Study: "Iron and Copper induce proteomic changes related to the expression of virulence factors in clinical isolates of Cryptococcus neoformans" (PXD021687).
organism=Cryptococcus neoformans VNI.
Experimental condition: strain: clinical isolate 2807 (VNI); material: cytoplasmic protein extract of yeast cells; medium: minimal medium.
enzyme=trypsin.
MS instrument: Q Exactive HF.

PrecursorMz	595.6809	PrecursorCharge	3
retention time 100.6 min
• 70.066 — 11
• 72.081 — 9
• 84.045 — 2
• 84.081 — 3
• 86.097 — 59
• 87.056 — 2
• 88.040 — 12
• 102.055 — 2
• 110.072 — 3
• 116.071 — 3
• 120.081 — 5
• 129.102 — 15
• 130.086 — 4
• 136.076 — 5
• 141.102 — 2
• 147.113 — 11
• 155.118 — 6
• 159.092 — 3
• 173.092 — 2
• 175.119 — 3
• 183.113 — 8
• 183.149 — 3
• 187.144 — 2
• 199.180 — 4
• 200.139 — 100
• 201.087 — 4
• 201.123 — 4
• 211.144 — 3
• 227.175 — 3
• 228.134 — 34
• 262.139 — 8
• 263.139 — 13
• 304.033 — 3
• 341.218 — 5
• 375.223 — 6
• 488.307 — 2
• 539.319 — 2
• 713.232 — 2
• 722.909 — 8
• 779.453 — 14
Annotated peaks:
70.07: imm(P)
72.08: imm(V)
84.05: imm(E-H2O)
84.08: imm(K-NH3)
86.10: imm(L/I)
87.06: a1
88.04: imm(D)
102.06: imm(E)
120.08: imm(F)
129.10: y1-H2O
130.09: y1-NH3
147.11: y1
183.11: internal TV-H2O
183.15: internal PI-CO
199.18: internal IL-CO
200.14: a2
201.12: internal TV
211.14: internal PI
227.18: internal IL
228.13: b2
262.14: y2
341.22: b3
375.22: y3
488.31: y4
722.91: y13^2
779.45: y14^2
Top candidate: NILGGTVFREPIILDK, probability 90%
Modified residues: none | Calculated monoisotopic mass: 1784.0196 Da | Precursor mass error: +0.7 ppm | Share of listed intensity explained: 86% | Bond coverage: 6 of 15 | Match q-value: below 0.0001 | Protein: Isocitrate dehydrogenase [NADP] (CNAG_03920, J9VP27) | Location: 141-156 | Protein's organism: Cryptococcus neoformans